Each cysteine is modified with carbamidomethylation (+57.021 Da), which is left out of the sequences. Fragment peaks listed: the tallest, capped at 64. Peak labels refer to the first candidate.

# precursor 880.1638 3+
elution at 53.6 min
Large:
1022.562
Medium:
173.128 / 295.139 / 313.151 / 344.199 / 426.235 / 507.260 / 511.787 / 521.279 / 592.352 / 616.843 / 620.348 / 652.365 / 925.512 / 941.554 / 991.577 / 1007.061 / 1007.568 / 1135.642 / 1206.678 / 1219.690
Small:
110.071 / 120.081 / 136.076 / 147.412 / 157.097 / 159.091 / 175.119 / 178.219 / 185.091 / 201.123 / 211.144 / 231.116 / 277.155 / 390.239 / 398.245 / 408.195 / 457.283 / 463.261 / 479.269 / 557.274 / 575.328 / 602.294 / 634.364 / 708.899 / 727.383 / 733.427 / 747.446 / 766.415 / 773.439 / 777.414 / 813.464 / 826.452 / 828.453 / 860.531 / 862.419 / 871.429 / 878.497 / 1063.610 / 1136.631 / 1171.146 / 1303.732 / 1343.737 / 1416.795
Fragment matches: 175.119: y1 | 828.453: y7 | 925.512: y8 | 463.261: y8²⁺ | 1022.562: y9 | 511.787: y9²⁺ | 1135.642: y10 | 1206.678: y11 | 1343.737: y12 | 941.554: y18²⁺ | 1007.061: y19²⁺ | 1063.610: y20²⁺ | 1171.146: y22²⁺ | 1219.690: y23²⁺ | 813.464: y23³⁺ | 201.123: b2 | 173.128: a2 | 157.097: int. PS-CO | 185.091: int. PS | 211.144: int. LP | 295.139: int. PSQ-H2O | 313.151: int. PSQ | 426.235: int. PSQI | 557.274: int. PSQIM | 620.348: int. PPPTIN | 110.071: Imm-H | 1007.568: y19²⁺ isotope | 1136.631: y10 isotope
Suggested sequence: TVPSQIMGLVVVAHALPPPTINEVR [near certain, 99%]
PTMs: none | Elemental formula: C119H200N32O33S | Precursor mass error: +0.7 ppm | Share of listed intensity explained: 61%

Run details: Sample conditions: run type: standard; material: synthetic tryptic peptide pool. Instrument: Orbitrap Fusion ETD (fragmentation by HCD). Sample: chemically synthesised peptides.